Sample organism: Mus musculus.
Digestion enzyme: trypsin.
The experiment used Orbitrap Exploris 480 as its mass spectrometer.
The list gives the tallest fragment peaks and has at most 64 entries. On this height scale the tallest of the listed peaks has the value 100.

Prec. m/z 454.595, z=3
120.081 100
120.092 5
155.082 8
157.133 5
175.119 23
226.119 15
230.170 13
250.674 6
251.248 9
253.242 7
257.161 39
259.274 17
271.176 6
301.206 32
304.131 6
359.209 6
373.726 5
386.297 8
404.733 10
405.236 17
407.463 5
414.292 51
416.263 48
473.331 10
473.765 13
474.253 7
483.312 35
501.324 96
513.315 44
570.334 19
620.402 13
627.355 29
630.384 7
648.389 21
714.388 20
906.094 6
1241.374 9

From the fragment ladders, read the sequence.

In neutral form, the 3+ precursor at m/z 454.595 has a mass of 1360.763 Da.

y ladder, read from the C-terminal end, beginning with water plus a proton (19.018):
y1 175.119: +156.101 = R
y? 416.263: +241.144 = perhaps L/I + Q (order unknown)
y? 513.315: +97.052 = P
y? 570.334: +57.019 = G
y? 627.355: +57.021 = G
y? 714.388: +87.033 = S
Spacing between the final y ion and MH+: 647.38 = a gap that this step does not resolve

Starting from a proton (1.007), the b series reads from the N-terminus:
b1 301.206: +300.199 = A with the terminal +229.16
b2 414.292: +113.086 = L/I
b3 501.324: +87.032 = S
b4 648.389: +147.065 = F

Reading, N- to C-terminus: (+229.16)-ALSFSGGP[gap 241.144]R (unresolved stretches are given as masses). Read L as L or I.

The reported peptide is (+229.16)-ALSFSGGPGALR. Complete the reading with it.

The gap of 241.144 is GAL, calculated 241.143.
The whole peptide comes to 1360.767 Da, against 1360.763 measured.

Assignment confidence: confident
Identified fragments: 120.081 [Imm-F], 501.324 [b3], 414.292 [b2], 416.263 [y4], 513.315 [y5], 257.161 [y5++], 483.312 [b3-H2O], 301.206 [b1], 627.355 [y7], 175.119 [y1], 648.389 [b4], 714.388 [y8], 570.334 [y6], 226.119 [internal PGA], 230.170 [whole tag], 620.402 [a4], 473.331 [a3], 386.297 [a2], 155.082 [internal GP], 630.384 [b4-H2O], 271.176 [y2-NH3]